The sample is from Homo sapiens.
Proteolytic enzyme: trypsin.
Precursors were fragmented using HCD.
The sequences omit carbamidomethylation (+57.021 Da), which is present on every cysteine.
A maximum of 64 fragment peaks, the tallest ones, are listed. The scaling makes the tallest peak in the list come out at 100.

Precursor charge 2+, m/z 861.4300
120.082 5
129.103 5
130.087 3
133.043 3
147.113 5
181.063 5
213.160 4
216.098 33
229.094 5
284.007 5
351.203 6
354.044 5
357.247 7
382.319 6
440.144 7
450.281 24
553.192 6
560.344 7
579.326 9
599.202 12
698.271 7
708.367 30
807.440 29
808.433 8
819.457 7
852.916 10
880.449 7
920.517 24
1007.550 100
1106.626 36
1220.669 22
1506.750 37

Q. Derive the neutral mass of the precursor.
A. Subtract 1.00728 from the m/z and multiply the result by 2: 1720.845 Da.

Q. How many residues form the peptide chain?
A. Residues: 15.

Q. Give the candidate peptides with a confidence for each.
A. SQGDNNVSLVEEFRK
ID confidence: 99%

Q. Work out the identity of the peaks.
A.
120.082	imm. F
129.103	y1-H2O+
130.087	y1-NH3+
147.113	y1+
213.160	internal LV
216.098	b2+
229.094	internal NN
450.281	y3+
579.326	y4+
599.202	b6-NH3+
698.271	b7-NH3+
708.367	y5+
807.440	y6+
852.916	parent-NH3++
920.517	y7+
1007.550	y8+
1106.626	y9+
1220.669	y10+
1506.750	y13+

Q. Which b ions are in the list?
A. b2.

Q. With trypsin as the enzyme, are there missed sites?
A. The peptide has 1, after R14.

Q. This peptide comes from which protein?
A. Ubiquitin carboxyl-terminal hydrolase 3 (USP3, Q9Y6I4), residues 210 to 224.

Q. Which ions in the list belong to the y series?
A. y1, y3, y4, y5, y6, y7, y8, y9, y10 and y13.